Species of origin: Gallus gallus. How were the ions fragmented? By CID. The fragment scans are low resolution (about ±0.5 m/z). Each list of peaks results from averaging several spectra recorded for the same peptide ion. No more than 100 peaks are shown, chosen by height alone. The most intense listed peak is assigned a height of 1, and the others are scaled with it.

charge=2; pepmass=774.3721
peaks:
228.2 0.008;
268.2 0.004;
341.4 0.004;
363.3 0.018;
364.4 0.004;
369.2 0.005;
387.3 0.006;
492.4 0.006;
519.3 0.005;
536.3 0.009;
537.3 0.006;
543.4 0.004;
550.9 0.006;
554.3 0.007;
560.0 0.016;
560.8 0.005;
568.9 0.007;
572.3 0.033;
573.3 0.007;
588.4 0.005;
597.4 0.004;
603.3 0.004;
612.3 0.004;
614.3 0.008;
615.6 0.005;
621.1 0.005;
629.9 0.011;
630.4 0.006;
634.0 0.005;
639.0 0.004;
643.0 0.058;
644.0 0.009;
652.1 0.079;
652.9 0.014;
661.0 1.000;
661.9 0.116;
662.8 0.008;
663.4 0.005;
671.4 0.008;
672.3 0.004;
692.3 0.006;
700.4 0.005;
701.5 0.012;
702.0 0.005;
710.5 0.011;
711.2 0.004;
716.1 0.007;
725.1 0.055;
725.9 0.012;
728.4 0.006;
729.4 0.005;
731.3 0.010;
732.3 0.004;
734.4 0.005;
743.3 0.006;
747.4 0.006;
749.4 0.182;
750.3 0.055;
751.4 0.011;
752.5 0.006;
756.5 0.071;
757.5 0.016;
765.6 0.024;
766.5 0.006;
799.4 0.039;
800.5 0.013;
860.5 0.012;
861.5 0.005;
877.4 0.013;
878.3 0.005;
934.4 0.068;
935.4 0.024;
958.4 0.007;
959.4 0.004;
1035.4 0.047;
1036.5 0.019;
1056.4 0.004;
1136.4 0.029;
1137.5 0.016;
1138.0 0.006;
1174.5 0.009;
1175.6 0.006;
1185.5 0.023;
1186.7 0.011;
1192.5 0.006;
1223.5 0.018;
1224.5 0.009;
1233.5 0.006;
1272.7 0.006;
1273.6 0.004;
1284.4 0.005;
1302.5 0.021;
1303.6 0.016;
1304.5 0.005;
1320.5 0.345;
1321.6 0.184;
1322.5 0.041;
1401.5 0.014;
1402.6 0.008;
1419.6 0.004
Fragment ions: 661.0 y12^2+; 725.1 y13^2+; 749.4 y6; 750.3 y6 iso1; 799.4 b8; 800.5 b8 iso1; 934.4 y8; 935.4 y8 iso1; 1035.4 y9; 1036.5 y9 iso1; 1136.4 y10; 1137.5 y10 iso1; 1185.5 b11; 1186.7 b11 iso1; 1302.5 y12-H2O; 1303.6 y12-H2O iso1; 1320.5 y12; 1321.6 y12 iso1
Top hit: VKPSTTGQPC[Carbamidomethyl]ESEK (confident)
Formula: C63H106N18O25S | Monoisotopic mass: 1546.7297 Da | Order not shown by the fragments: P3-S4, G7-Q8, P9-E11, S12-K14